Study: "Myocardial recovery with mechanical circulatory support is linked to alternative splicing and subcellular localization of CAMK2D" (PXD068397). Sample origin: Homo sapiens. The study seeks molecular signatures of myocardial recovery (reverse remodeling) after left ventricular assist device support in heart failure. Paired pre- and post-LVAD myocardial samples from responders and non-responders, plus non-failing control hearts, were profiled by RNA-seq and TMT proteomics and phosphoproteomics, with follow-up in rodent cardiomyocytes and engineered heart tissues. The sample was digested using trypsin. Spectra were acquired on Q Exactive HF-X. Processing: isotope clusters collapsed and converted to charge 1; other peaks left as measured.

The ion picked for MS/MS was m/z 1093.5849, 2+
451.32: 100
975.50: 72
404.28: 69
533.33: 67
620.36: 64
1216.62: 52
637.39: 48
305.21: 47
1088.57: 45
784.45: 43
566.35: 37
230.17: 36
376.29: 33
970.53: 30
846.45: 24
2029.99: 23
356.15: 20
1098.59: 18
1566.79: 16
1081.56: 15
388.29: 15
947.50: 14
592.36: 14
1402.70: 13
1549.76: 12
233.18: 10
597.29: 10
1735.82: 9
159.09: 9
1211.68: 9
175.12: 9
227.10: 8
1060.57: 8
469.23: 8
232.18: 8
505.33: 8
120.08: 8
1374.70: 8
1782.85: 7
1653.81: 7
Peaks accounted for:
mz,ion
451.32,y1 +K(+304.21)
566.35,y2 +D
637.39,y3 +A
784.45,y4 +F
970.53,y5 +W
1098.59,y6 +Q
1211.68,y7 +I
404.28,b1 +(+304.21)-V
533.33,b2 +E
620.36,b3 +S
846.45,b5 +PE
975.50,b6 +E
1081.56,y6-NH3
376.29,a1
505.33,a2
592.36,a3
947.50,a6
227.10,int PE
356.15,int PEE
469.23,int PEEI
597.29,int PEEIQ
120.08,imm. F
159.09,imm. W
305.21,intact tag
Leading candidate: (+304.21)-VESPEEIQWFADK(+304.21), 99%
PTMs: a TMTpro tag on the N-terminus and a TMTpro tag on K13 | Formula: C88[13C]14H154N18[15N]4O30 | Calculated monoisotopic mass: 2185.1552 Da | Matched intensity: 74% | Bond coverage: 11 of 12 | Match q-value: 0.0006 | Protein match: Citramalyl-CoA lyase, mitochondrial (CLYBL, Q8N0X4) | Position in protein: 138-150 | Species: Homo sapiens | Measured neutral mass: 2185.155 Da | Order not fixed by the main ion series: P4-E5